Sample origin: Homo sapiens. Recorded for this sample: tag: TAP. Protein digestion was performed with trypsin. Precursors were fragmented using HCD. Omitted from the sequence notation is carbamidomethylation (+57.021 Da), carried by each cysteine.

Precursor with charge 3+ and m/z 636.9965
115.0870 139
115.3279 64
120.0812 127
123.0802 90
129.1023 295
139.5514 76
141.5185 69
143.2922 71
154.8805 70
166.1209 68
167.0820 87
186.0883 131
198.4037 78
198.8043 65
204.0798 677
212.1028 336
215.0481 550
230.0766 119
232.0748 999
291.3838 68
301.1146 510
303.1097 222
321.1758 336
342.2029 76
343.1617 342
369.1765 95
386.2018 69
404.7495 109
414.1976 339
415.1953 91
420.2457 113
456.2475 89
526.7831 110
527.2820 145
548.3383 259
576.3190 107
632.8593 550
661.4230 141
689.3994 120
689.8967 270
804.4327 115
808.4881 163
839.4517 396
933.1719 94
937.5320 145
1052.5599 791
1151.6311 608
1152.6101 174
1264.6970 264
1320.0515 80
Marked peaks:
321.1758 → y3
420.2457 → y4
548.3383 → y5
661.4230 → y6
808.4881 → y7
404.7495 → y7(2+)
937.5320 → y8
1052.5599 → y9
526.7831 → y9(2+)
1151.6311 → y10
576.3190 → y10(2+)
1264.6970 → y11
632.8593 → y11(2+)
689.3994 → y12(2+)
839.4517 → y15(2+)
232.0748 → b2
303.1097 → b3
129.1023 → y1-H2O
204.0798 → a2
186.0883 → int(AN)
230.0766 → int(ND)
301.1146 → int(AND)
342.2029 → int(DLL)
343.1617 → int(NDL)
414.1976 → int(ANDL)
456.2475 → int(NDLL)
120.0812 → immonium F
Likeliest peptide: ACANDLLVDEFLKVSSK (prob. 0.99)
Modified residues: only the fixed ones
Molecular formula: C83H137N21O28S
Explained intensity: 73%
Bond coverage: 12 of 16
Species: Homo sapiens
Neutral mass: 1907.968 Da